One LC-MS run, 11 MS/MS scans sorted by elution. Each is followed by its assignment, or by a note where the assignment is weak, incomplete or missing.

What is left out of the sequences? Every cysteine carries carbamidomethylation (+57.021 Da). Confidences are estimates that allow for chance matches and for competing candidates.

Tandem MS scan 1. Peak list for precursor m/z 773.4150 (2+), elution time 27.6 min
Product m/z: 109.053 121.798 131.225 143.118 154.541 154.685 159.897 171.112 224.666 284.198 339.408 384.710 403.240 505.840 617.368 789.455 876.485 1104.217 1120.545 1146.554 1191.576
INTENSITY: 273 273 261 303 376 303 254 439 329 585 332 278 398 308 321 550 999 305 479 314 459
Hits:
1. GILAADESTATIGK(carb)R 90%
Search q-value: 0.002
Peak assignments:
143.118  a2
171.112  b2
284.198  b3
403.240  y3
617.368  y5
789.455  y7
876.485  y8
1120.545  y10
1191.576  y11

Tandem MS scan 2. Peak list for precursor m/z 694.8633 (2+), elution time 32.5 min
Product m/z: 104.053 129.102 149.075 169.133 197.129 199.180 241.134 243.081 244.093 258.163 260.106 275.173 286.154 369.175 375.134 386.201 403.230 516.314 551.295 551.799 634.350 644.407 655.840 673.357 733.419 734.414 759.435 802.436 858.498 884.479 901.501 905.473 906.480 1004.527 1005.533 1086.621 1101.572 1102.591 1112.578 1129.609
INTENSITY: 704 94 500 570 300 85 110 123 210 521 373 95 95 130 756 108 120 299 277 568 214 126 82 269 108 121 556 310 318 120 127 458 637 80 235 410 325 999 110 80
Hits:
1. MQDLVDK(carb)LQQK 75%
2. other 25%
Peak assignments:
104.053  imm M
129.102  y1-H2O
243.081  b2-NH3
260.106  b2
275.173  y2
375.134  b3
386.201  y3-NH3
403.230  y3
516.314  y4
802.436  y6
884.479  y7-NH3
901.501  y7
1112.578  y9-NH3
1129.609  y9

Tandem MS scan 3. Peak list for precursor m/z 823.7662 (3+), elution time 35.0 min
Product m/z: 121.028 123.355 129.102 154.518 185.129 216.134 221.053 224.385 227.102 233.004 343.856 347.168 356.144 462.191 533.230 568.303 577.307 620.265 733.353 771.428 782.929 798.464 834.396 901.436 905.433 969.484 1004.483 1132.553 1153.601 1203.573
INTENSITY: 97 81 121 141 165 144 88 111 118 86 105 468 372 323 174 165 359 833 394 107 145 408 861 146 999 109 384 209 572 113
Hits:
1. ALSKPVTTPEEIAQVATISAN(deam)GDR 98%
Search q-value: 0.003 | Taxon: Periplaneta americana
Peak assignments:
185.129  b2
216.134  internal-SK
227.102  internal-PE
347.168  y3
356.144  internal-PEE
462.191  y4
533.230  y5
568.303  b11-H2O++
577.307  b11++
620.265  y6
733.353  y7
782.929  b15++
798.464  b8
834.396  y8
905.433  y9
1004.483  y10
1132.553  y11
1153.601  b11
1203.573  y12

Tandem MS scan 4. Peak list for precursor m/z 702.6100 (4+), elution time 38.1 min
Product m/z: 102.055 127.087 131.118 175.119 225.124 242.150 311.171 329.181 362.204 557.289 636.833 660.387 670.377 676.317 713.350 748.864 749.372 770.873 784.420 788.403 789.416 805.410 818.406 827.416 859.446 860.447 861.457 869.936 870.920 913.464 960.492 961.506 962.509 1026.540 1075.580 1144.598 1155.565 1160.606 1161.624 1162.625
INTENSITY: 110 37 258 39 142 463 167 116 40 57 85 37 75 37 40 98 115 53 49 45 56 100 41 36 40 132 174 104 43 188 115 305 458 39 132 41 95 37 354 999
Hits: no confident match

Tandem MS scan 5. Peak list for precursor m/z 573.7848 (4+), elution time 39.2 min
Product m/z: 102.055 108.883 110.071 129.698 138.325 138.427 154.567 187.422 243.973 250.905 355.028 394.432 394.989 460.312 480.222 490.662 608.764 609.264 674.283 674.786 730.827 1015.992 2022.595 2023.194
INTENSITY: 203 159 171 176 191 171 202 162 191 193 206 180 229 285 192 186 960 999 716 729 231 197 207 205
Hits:
1. TREGN(deam)DLYHEMIESGVISLK 50%
2. other 50%
Peak assignments:
102.055  imm E
110.071  imm H
460.312  y4
608.764  b10++
609.264  b10++ 13C
674.283  b6
730.827  b12++

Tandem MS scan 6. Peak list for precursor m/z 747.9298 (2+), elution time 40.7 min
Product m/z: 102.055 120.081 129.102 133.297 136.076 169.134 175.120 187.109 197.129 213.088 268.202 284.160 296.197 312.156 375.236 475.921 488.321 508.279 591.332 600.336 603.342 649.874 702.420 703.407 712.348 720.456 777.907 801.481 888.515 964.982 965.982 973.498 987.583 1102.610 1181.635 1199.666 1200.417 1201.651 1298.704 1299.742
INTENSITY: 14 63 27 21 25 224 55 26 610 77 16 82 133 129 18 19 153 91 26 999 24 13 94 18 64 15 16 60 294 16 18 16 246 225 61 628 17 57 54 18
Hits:
1. VPVPN(deam)VSVVDLTVR 99%
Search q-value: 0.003
Peak assignments:
169.134  a2
175.120  y1
187.109  internal-VS
197.129  b2
213.088  internal-PN(deam)
268.202  a3
296.197  b3
312.156  internal-VPN(deam)
375.236  y3
488.321  y4
508.279  b5
591.332  y11-H2O++
600.336  y11++
603.342  y5
649.874  y12++
702.420  y6
801.481  y7
888.515  y8
987.583  y9
1102.610  y10
1199.666  y11

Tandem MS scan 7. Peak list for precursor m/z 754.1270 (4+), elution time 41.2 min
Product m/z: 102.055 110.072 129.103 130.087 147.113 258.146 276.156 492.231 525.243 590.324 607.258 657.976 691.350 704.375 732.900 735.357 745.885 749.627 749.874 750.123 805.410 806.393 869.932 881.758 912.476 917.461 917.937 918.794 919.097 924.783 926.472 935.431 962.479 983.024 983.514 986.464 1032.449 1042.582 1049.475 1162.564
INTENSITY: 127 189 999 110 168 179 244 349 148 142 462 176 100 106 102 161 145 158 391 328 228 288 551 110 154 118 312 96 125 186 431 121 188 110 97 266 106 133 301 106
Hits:
1. KLESELQTLHSDLDELLNEAKN(deam)SEEK 98%
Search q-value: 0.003 | Taxon: Periplaneta americana
Peak assignments:
102.055  imm E
110.072  imm H
129.103  y1-H2O
130.087  y1-NH3
147.113  y1
258.146  y2-H2O
276.156  y2
492.231  y4
525.243  y9++
590.324  b10++
607.258  y5
657.976  y17+++
691.350  b12++
735.357  y6
749.627  prec-H2O++++
749.874  prec-NH3++++
750.123  prec-NH3++++ 13C
805.410  b14++
806.393  y7
869.932  b15++
881.758  y23+++
912.476  b8-NH3
917.461  b16-H2O++
917.937  y16++
924.783  y24+++
926.472  b16++
935.431  y8
962.479  y25+++
983.024  b17++
986.464  y17++
1032.449  y9-NH3
1042.582  b9
1049.475  y9
1162.564  y10

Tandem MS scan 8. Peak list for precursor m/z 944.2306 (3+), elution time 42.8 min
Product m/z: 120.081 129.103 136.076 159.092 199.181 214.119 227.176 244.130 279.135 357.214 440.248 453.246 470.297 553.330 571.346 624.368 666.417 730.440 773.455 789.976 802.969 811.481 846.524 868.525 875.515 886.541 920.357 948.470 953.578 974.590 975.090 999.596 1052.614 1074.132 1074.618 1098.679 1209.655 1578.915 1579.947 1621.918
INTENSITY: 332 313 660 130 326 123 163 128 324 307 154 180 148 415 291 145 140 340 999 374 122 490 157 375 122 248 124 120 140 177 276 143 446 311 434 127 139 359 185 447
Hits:
1. LLSGVTIAQGGVLPNIQAVLLPK(carb)KTEK 20%
2. LLSGVTIAQGGVLPNIQAVLLPKK(carb)TEK 20%
3. other 60%
Peak assignments, assuming the first:
129.103  y1-H2O
199.181  a2
214.119  internal-GGV
227.176  b2
244.130  internal-SGV
357.214  internal-LSGV
453.246  internal-PNIQ
470.297  b5
553.330  b6-H2O
571.346  b6
666.417  b7-H2O
773.455  y6
802.969  y14-NH3++
811.481  y14++
868.525  y7-H2O
886.541  y7
974.590  y18++
975.090  y18++ 13C
1074.132  y20++
1098.679  y9

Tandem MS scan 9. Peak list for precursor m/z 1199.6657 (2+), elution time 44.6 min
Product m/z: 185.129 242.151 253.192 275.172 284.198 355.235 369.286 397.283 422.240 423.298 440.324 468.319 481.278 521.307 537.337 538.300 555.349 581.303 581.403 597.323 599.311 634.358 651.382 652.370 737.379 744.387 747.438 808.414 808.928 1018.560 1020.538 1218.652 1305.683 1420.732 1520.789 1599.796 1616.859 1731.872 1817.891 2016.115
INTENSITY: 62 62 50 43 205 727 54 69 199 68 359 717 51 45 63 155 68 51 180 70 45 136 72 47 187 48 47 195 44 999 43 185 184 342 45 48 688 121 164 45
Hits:
1. ALIGIISNPVN(deam)STVPIASEVFQK 90%
Peak assignments:
185.129  b2
275.172  y2
284.198  internal-LIG
355.235  b4
397.283  internal-LIGI
422.240  y3
440.324  a5
468.319  b5
521.307  y4
581.403  b6
597.323  internal-PIASEV
737.379  y6
808.414  y7
808.928  y15++
1018.560  y9
1420.732  y13
1616.859  y15

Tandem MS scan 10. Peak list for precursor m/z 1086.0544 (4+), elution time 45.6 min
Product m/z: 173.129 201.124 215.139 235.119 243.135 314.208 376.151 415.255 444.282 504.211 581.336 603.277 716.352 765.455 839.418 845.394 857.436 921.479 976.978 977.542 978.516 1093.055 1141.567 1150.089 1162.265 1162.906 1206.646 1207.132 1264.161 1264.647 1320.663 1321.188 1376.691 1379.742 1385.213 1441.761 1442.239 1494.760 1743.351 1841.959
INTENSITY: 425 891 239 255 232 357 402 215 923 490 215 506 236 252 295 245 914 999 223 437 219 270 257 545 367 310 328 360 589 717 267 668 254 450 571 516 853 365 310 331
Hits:
1. SLLTADANAPYDQVIELDLNTLEPHIN(deam)GPFTPDLAHPISK 90%
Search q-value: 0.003 | Taxon: Periplaneta americana
Peak assignments:
173.129  a2
201.124  b2
215.139  internal-LT
235.119  internal-PH
243.135  internal-IE
314.208  b3
376.151  internal-PYD
415.255  b4
444.282  y4
504.211  internal-PYDQ
581.336  y5
603.277  internal-PYDQV
765.455  y7
839.418  b9-H2O
857.436  b9
921.479  y17++
977.542  y9
1093.055  y20++
1141.567  y21-NH3++
1150.089  y21++
1162.265  y31+++
1206.646  y22++
1264.161  y23++
1376.691  y25-NH3++
1379.742  y13
1385.213  y25++
1441.761  y26++
1494.760  y14
1841.959  y17

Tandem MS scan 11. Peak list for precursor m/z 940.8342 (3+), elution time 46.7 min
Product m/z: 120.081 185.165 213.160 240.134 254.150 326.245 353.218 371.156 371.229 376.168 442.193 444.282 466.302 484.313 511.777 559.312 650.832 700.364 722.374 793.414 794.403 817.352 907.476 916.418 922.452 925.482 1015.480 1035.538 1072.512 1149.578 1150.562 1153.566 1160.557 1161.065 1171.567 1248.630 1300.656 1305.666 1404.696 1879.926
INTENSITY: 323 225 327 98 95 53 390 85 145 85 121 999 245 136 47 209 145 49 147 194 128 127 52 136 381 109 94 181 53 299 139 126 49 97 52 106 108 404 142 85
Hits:
1. VIISAPSADAPM(ox)FVVGVNLEAYDPSLK with an M+1 precursor 90%
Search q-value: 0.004
Peak assignments:
120.081  imm F
185.165  a2
213.160  b2
326.245  b3
371.156  internal-PSAD
442.193  internal-PSADA
444.282  y4
466.302  b5-H2O
484.313  b5
559.312  y5
722.374  y6
793.414  y7
907.476  b10-H2O
922.452  y8
1035.538  y9
1149.578  y10
1305.666  y12

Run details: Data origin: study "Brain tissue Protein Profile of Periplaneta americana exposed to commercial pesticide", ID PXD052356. The biological material was derived from Periplaneta americana. Proteome of brain tissue from American cockroaches killed by exposure to a commercial pesticide (Laxman Rekha) was profiled to identify proteins expressed under pesticide stress. A single pooled brain lysate from treated insects was analysed. Sample details: material: brain tissue; treatment: commercial pesticide (Laxman Rekha). Proteolysis: trypsin. Instrument and fragmentation method: Q Exactive, HCD.